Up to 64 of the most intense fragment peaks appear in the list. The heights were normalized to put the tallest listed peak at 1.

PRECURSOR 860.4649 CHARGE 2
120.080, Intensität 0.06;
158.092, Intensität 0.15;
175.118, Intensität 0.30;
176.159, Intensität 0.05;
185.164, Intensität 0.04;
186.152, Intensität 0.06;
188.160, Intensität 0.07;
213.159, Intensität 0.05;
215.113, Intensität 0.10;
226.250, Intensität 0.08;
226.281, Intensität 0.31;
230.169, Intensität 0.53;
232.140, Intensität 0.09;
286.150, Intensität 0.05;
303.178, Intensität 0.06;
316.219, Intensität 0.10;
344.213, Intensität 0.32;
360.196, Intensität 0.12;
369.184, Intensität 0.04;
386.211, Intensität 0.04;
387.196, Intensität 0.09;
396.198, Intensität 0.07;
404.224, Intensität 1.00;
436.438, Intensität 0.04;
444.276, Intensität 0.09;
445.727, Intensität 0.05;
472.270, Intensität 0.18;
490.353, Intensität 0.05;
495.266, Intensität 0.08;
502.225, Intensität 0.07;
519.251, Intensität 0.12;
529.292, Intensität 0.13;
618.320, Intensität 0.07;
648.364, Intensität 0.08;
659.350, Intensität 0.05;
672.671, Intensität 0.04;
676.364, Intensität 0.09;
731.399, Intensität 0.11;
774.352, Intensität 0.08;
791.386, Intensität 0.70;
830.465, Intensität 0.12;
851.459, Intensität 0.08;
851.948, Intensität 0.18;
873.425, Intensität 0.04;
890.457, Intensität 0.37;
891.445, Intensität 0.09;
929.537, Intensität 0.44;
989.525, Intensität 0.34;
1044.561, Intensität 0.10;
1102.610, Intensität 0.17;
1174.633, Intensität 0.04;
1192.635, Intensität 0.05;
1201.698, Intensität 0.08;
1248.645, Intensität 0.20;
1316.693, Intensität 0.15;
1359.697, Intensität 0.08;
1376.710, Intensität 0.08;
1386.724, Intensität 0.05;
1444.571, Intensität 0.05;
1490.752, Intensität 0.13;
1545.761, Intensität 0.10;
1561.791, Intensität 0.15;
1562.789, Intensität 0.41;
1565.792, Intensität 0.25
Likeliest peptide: [+229.1629]-NQGFDVVLVDTAGR
Probability: 99%
Molecular formula: C72[13C]4H123N20[15N]O24
Monoisotopic mass: 1718.9154 Da
Precursor mass error: -0.1 ppm
Intensity explained: 74%
Protein's organism: Homo sapiens
Precursor neutral mass: 1718.915 Da
Stretches of unproven order: none
Ion assignments: 120.080 immonium F | 158.092 y1-17 | 175.118 y1 | 185.164 internal VL-28 | 213.159 internal VL | 215.113 y2-17 | 230.169 cleaved tag | 232.140 y2 | 286.150 y3-17 | 303.178 y3 | 316.219 a1 | 344.213 b1 | 386.211 y4-18 | 387.196 y4-17 | 404.224 y4 | 444.276 a2 | 472.270 b2 | 502.225 y5-17 | 519.251 y5 | 529.292 b3 | 618.320 y6 | 648.364 a4 | 676.364 b4 | 731.399 y7 | 774.352 b5-17 | 791.386 b5 | 830.465 y8 | 851.459 precursor-18^2+ | 851.948 precursor-17^2+ | 873.425 b6-17 | 890.457 b6 | 929.537 y9 | 989.525 b7 | 1044.561 y10 | 1102.610 b8 | 1248.645 y12 | 1316.693 b10 | 1359.697 y13-17 | 1376.710 y13

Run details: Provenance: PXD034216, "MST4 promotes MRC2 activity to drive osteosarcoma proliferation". Taxon: Homo sapiens. Recorded for this sample: strain: SaOS-2; material: osteosarcoma cells; tmt mix: MST4 overexpression and empty vector control, three replicates each. Proteins were subjected to digestion with trypsin. The fragmentation method was HCD, and the measurements were made on Orbitrap Fusion.